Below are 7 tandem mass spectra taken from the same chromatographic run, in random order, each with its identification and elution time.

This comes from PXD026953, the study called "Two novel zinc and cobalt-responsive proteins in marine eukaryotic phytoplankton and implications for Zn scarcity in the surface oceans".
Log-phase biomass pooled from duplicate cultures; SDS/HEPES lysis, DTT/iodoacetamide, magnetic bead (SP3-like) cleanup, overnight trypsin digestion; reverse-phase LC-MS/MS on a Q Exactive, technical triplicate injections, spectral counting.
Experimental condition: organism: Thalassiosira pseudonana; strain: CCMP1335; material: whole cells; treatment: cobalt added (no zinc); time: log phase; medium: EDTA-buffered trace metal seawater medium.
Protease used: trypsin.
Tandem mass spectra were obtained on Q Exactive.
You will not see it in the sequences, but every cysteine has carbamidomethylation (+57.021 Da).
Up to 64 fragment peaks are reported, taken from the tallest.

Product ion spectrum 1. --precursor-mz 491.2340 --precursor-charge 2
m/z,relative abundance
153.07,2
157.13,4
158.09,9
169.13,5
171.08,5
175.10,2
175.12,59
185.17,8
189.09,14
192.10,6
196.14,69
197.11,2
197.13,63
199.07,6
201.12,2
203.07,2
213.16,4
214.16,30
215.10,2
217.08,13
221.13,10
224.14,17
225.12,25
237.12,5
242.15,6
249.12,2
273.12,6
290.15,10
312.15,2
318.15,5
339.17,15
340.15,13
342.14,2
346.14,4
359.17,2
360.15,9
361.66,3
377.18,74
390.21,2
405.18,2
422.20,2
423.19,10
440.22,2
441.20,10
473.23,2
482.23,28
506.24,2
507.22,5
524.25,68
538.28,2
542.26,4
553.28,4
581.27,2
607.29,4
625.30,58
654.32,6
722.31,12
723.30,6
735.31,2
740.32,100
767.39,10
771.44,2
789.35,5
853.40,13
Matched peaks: 158.09 y1-NH3, 175.12 y1, 189.09 internal-DT-CO, 199.07 internal-DT-H2O, 203.07 internal-SD, 214.16 a2, 217.08 internal-DT, 221.13 internal-TF-CO, 224.14 b2-H2O, 225.12 b2-NH3, 242.15 b2, 249.12 internal-TF, 273.12 y2-NH3, 290.15 y2, 339.17 b3-H2O, 340.15 b3-NH3, 359.17 y3-H2O, 360.15 y3-NH3, 361.66 y6-H2O 2+, 377.18 y3, 440.22 b4-H2O, 441.20 b4-NH3, 482.23 precursor-H2O 2+, 506.24 y4-H2O, 507.22 y4-NH3, 524.25 y4, 607.29 y5-H2O, 625.30 y5, 722.31 y6-H2O, 723.30 y6-NH3, 740.32 y6, 789.35 b7-H2O, 853.40 y7
Suggested sequence: QLDTFSDR, probability 0.99
RT (min): 42.8

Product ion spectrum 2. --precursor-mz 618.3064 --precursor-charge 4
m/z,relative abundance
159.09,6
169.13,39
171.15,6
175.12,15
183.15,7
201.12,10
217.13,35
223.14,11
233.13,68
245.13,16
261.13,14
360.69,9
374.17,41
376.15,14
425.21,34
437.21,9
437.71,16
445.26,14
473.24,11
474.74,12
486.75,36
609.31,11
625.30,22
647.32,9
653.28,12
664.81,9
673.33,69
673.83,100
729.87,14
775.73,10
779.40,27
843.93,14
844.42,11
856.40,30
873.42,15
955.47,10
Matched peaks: 175.12 y1, 217.13 internal-PF-CO, 223.14 y3 2+, 233.13 a2, 245.13 internal-PF, 261.13 b2, 374.17 internal-PFE, 376.15 b3, 437.21 y7 2+, 445.26 y3, 473.24 internal-PFEV, 486.75 y8 2+, 664.81 y11-NH3 2+, 673.33 y11 2+, 673.83 y11 2+ iso1, 729.87 y12 2+, 779.40 y13 2+, 843.93 y14 2+, 856.40 y7-NH3, 873.42 y7, 955.47 y8-NH3
Suggested sequence: M[Oxidation]LDLGTHEVLPFEVPSEDRNR, probability 0.99
RT (min): 138.4

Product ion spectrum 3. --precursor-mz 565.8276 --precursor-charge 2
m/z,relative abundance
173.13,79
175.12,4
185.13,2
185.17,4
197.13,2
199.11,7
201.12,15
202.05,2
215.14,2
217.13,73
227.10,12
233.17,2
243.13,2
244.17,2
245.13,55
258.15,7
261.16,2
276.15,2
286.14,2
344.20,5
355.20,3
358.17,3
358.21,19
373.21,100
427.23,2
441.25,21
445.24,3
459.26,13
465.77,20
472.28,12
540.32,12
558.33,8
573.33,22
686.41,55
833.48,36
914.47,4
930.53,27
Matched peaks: 173.13 a2, 197.13 internal-VP, 199.11 internal-PE-CO, 201.12 b2, 215.14 internal-LT, 217.13 internal-PF-CO, 227.10 internal-PE, 233.17 internal-FL-CO, 245.13 internal-PF, 258.15 y2-H2O, 261.16 internal-FL, 276.15 y2, 355.20 y3-H2O, 358.21 internal-IPF, 373.21 y3, 427.23 b4-H2O, 445.24 b4, 459.26 internal-PFLT, 465.77 y8 2+, 472.28 y4, 540.32 b5-H2O, 558.33 b5, 573.33 y5, 686.41 y6, 833.48 y7, 930.53 y8
Suggested sequence: SIPFLTVPEK, probability 0.99
RT (min): 116.2

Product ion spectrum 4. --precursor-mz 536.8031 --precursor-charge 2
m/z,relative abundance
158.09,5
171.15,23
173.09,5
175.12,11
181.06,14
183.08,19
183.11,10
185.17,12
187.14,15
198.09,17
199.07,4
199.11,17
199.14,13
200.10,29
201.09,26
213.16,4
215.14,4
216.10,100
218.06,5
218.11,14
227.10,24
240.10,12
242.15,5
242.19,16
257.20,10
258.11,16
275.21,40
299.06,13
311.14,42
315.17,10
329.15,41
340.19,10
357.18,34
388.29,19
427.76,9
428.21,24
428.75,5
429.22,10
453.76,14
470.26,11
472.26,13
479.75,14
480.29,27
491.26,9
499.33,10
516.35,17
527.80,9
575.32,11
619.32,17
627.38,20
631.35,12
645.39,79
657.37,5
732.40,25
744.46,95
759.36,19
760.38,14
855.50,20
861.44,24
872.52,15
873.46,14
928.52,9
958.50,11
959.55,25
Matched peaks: 173.09 a2, 183.08 b2-H2O, 198.09 internal-SQ-H2O, 201.09 b2, 216.10 internal-SQ, 240.10 internal-EQ-H2O, 242.15 internal-QL, 242.19 internal-LK, 257.20 y2-H2O, 258.11 internal-EQ, 275.21 y2, 311.14 b3-H2O, 315.17 internal-SQV, 329.15 b3, 357.18 internal-QVE, 388.29 y3, 427.76 y7-H2O 2+, 470.26 internal-VEQL, 499.33 y4-NH3, 516.35 y4, 527.80 precursor-H2O 2+, 627.38 y5-H2O, 645.39 y5, 744.46 y6, 855.50 y7-NH3, 872.52 y7, 959.55 y8
Suggested sequence: [Acetyl]-ASQVEQLKK, probability 0.99
Probable co-eluting peptide: IPELQTQSR (2+), giving 175.12 y1, 340.19 b3, 491.26 y4, 619.32 y5, 732.40 y6, 861.44 y7, 958.50 y8
RT (min): 43.1

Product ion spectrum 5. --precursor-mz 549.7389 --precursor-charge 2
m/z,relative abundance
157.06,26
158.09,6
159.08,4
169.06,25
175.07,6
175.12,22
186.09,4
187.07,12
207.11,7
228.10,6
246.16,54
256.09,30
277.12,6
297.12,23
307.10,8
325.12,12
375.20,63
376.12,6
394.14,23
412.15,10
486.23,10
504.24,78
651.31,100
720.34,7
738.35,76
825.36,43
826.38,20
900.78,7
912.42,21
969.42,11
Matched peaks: 157.06 internal-SS-H2O, 158.09 y1-NH3, 159.08 a2, 169.06 b2-H2O, 175.07 internal-SS, 175.12 y1, 187.07 b2, 246.16 y2, 256.09 b3-H2O, 277.12 internal-FE, 375.20 y3, 486.23 y4-H2O, 504.24 y4, 651.31 y5, 738.35 y6, 912.42 y8, 969.42 y9
Suggested sequence: EGSSSFEEAR, probability 0.99
RT (min): 28.3

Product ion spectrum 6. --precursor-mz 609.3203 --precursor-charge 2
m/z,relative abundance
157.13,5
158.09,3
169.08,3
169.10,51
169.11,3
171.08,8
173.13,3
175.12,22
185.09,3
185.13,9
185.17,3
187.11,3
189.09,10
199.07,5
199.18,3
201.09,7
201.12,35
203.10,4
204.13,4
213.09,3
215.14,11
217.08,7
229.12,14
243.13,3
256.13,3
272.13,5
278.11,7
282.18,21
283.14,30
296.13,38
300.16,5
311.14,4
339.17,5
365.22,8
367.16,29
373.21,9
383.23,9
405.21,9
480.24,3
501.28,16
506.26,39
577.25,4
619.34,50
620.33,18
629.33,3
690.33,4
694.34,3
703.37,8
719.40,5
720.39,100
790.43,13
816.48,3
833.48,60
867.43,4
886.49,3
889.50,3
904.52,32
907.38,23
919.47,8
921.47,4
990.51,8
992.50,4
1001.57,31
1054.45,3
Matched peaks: 157.13 internal-AL-CO, 158.09 y1-NH3, 169.10 internal-PA, 175.12 y1, 185.09 internal-SP, 185.13 internal-AL, 189.09 a2, 199.07 b2-H2O, 203.10 internal-TT, 215.14 internal-LT, 217.08 b2, 256.13 internal-SPA, 282.18 internal-PAL, 296.13 b3-H2O, 367.16 b4-H2O, 383.23 internal-PALT, 405.21 y3, 480.24 b5-H2O, 501.28 y9 2+, 506.26 y4, 619.34 y5, 703.37 y6-NH3, 720.39 y6, 833.48 y7, 904.52 y8, 1001.57 y9
Suggested sequence: ESPALTLTTER, probability 0.99
RT (min): 59.2

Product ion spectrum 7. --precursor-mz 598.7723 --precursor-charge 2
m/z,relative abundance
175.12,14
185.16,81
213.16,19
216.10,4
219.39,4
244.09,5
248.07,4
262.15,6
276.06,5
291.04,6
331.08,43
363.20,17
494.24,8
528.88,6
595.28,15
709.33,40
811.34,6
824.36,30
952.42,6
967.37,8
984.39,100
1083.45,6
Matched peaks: 175.12 y1, 185.16 a2, 213.16 b2, 216.10 internal-NT, 248.07 internal-CD-CO, 262.15 y2, 276.06 internal-CD, 363.20 y3, 494.24 y4, 595.28 y5, 709.33 y6, 824.36 y7, 967.37 y8-NH3, 984.39 y8, 1083.45 y9
Suggested sequence: IVCDNTMTSR, probability 0.99
RT (min): 29.2